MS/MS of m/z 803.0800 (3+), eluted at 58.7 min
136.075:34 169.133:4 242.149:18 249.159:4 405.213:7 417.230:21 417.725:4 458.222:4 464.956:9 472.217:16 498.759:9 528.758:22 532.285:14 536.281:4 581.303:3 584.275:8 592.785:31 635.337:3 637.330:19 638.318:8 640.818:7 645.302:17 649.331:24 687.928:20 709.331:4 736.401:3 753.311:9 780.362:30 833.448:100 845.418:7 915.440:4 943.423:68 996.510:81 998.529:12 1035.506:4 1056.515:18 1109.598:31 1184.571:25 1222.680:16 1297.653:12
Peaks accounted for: {"immonium Y": 136.08, "internal IQ": 242.15, "y3-17": 405.21, "y7^2+": 417.23, "b9^2+": 472.22, "y8^2+": 498.76, "b10^2+": 528.76, "y4": 536.28, "b11-17^2+": 584.28, "b11^2+": 592.79, "y5": 637.33, "b12-17^2+": 640.82, "b12^2+": 649.33, "b7": 709.33, "y6": 736.40, "b8": 780.36, "y7": 833.45, "b9": 943.42, "y8": 996.51, "b10": 1056.52, "y9": 1109.60, "b11": 1184.57, "y10": 1222.68, "b12": 1297.65}
Possible identities: {"NTHGIDAAYIQLIYPVTNFQK isolated at M+1": "90%"}
Modifications: none
Elemental formula: C111H168N28O32
Explained intensity: 83%
Protein match: Interleukin-1 receptor type 1 (IL1R1, P14778)
Residues: 316-336
Order not shown by the fragments: N1-A7, N18-K21

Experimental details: The material is from Homo sapiens. Protein cleavage by trypsin. Ions fragmented via HCD.